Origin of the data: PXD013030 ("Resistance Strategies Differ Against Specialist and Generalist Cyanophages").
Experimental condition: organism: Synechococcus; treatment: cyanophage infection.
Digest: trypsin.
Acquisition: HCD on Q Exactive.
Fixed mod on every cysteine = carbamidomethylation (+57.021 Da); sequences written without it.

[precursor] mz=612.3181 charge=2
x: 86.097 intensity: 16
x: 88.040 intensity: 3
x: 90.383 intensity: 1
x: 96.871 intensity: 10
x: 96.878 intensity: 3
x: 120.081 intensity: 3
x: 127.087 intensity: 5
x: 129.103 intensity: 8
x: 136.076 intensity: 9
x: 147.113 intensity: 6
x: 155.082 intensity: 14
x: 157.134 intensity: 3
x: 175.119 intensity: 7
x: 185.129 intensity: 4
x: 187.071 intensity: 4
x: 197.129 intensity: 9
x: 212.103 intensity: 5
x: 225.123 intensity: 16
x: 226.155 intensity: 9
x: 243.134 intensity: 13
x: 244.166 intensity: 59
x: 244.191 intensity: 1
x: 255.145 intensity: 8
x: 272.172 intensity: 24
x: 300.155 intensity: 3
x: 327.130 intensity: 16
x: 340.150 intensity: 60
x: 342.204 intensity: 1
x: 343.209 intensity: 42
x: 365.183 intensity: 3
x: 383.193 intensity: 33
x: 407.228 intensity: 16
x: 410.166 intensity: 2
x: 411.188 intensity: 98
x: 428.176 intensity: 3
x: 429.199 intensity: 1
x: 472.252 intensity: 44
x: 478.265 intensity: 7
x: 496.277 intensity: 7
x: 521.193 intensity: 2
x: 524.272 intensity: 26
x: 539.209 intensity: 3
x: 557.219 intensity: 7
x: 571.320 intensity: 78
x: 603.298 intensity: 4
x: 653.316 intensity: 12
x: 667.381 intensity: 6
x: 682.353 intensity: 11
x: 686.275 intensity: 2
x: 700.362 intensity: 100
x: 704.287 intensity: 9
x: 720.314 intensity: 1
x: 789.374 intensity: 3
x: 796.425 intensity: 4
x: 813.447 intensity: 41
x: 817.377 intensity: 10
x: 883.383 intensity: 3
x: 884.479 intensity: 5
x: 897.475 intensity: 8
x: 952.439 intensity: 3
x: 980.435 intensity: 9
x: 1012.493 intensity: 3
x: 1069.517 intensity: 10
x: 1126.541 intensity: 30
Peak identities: nothing assigned
Candidate: unassigned